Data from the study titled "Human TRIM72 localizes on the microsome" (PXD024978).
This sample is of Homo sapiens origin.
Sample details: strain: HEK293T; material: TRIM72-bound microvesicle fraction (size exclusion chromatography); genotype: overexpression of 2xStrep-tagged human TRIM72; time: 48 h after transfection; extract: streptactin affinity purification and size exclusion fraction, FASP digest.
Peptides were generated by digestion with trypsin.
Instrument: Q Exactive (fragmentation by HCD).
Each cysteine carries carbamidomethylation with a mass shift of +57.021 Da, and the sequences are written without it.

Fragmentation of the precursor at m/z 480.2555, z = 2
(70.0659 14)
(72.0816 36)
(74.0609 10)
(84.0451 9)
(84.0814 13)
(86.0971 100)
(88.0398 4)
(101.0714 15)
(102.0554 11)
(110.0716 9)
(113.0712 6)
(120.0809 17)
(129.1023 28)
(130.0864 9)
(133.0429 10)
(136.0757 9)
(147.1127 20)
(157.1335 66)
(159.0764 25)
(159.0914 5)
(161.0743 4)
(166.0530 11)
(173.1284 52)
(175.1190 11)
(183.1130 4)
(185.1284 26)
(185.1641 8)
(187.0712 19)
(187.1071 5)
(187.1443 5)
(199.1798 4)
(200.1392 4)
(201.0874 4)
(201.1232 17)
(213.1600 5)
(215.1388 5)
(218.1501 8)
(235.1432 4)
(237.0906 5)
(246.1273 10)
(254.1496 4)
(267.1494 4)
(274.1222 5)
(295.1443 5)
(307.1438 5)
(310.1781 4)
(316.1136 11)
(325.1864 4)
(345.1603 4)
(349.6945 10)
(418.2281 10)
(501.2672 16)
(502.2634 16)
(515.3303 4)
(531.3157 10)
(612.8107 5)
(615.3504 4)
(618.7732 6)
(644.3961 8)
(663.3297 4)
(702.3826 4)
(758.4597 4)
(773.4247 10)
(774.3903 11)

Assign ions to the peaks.
147.1127 -> y1 +K, 218.1501 -> y2 +A, 418.2281 -> y4 +AE, 531.3157 -> y5 +I, 644.3961 -> y6 +L, 187.0712 -> b2 +DA, 316.1136 -> b3 +E, 129.1023 -> y1-18, 130.0864 -> y1-17, 200.1392 -> y2-18, 201.1232 -> y2-17, 88.0398 -> a1, 159.0764 -> a2, 84.0451 -> imm E-18, 84.0814 -> imm K-17, 86.0971 -> imm L/I, 102.0554 -> imm E

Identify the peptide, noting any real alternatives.
DAELIAEAK (confidence 99%)

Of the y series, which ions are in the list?
y1, y2, y4, y5 and y6.